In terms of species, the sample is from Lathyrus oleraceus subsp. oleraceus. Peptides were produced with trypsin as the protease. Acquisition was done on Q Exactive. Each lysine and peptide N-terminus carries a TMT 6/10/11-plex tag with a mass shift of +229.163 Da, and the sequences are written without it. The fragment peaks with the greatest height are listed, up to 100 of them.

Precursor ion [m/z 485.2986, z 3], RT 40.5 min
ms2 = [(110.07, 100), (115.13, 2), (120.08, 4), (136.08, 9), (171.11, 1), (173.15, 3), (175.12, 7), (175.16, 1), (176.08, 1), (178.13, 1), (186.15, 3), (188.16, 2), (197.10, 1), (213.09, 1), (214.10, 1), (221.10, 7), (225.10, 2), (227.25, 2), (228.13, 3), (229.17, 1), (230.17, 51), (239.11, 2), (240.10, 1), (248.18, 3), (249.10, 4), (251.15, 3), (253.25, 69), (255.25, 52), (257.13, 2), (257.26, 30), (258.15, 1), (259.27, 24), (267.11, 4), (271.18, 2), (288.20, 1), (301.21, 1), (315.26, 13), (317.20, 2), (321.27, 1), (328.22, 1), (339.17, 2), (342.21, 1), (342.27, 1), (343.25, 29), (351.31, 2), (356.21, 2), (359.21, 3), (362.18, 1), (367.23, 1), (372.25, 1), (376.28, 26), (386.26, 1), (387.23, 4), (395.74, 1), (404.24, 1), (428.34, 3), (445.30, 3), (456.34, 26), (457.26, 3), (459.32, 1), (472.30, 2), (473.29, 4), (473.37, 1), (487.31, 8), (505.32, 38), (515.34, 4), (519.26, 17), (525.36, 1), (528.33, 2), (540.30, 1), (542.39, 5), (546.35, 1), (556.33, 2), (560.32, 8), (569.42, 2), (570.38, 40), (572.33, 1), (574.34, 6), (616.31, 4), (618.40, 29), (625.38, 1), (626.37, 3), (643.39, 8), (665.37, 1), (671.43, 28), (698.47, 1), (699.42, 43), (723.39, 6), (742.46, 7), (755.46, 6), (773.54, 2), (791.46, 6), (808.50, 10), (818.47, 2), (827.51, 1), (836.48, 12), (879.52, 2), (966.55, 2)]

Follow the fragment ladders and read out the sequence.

The 3+ precursor ion, m/z 485.2986, has neutral mass 1452.874 Da.

y series, reading in from the C-terminus, initial value water plus a proton (19.018):
y1 376.28: +357.26 = K(+229.16)
y2 505.32: +129.04 = E
y3 618.40: +113.08 = L/I
y4 755.46: +137.06 = H
How far from the last y ion to MH+? 698.42 = unidentified residues

The b-ion series, read from the N-terminus, with a start of 1.007 (one proton):
b1 343.25: +342.24 = L/I with the terminal +229.16
b2 456.34: +113.09 = L/I
b3 570.38: +114.04 = N
b4 699.42: +129.04 = E
b5 836.48: +137.06 = H
The gap from the last b ion to the whole peptide (MH+, less water) is 599.39, which corresponds to unidentified residues

The match is IINEHLEK (calculated mass 1452.871 Da). Telling L from I takes more than these masses.

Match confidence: 99%
Fragment annotation: 110.07: Imm-H, 228.13: int. IN, 230.17: whole tag, 239.11: int. EH-CO, 249.10: int. EH-H2O, 251.15: int. HL, 267.11: int. EH, 315.26: a1+, 343.25: b1+, 376.28: y1+, 428.34: a2+, 456.34: b2+, 487.31: y2-H2O+, 505.32: y2+, 542.39: a3+, 570.38: b3+, 618.40: y3+, 671.43: a4+, 699.42: b4+, 755.46: y4+, 818.47: b5-H2O+, 836.48: b5+